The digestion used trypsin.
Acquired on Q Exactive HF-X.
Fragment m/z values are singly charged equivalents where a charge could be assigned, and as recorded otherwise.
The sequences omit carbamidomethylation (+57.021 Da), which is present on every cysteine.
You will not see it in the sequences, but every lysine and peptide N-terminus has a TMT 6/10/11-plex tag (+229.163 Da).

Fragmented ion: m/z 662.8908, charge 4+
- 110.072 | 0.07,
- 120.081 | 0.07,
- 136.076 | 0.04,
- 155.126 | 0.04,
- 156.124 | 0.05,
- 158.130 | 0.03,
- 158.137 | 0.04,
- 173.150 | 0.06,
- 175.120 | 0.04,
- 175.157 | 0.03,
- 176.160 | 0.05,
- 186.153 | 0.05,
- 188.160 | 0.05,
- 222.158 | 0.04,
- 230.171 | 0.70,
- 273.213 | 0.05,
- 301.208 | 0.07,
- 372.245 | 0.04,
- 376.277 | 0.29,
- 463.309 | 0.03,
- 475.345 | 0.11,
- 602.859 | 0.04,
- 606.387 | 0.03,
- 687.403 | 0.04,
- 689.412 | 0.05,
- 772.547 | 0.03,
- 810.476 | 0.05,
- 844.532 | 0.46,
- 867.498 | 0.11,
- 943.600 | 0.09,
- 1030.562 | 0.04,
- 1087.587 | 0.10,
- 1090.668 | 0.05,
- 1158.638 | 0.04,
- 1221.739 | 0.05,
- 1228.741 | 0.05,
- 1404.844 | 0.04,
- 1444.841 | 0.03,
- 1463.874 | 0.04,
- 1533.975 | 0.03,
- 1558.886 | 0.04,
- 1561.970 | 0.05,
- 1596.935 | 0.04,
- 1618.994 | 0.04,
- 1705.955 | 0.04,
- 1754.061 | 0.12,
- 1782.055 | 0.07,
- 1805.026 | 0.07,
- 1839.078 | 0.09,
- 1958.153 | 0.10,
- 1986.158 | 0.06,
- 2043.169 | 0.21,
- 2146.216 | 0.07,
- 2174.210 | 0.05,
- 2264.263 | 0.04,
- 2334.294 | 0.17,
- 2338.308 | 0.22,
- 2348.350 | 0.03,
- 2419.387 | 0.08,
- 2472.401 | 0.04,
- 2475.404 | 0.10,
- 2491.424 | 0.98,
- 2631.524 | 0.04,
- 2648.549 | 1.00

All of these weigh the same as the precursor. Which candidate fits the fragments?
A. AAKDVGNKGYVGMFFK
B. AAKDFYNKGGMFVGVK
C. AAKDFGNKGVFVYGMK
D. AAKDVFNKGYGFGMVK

Candidate D.

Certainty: secure, 99%
Fragment ions:
ion	m/z
y1	376.277
y2	475.345
y3	606.387
y5	810.476
y6	867.498
y7	1030.562
y8	1087.587
y9	1444.841
y10	1558.886
y11	1705.955
y12	1805.026
y15	2348.350
b1	301.208
b2	372.245
b4	844.532
b5	943.600
b6	1090.668
b7 2+	602.859
b8	1561.970
b9	1618.994
b10	1782.055
b11	1839.078
b12	1986.158
b13	2043.169
b14	2174.210
a1	273.213
a8	1533.975
a10	1754.061
a12	1958.153
a14	2146.216
precursor	2648.549
imm F	120.081
imm Y	136.076
cleaved tag	230.171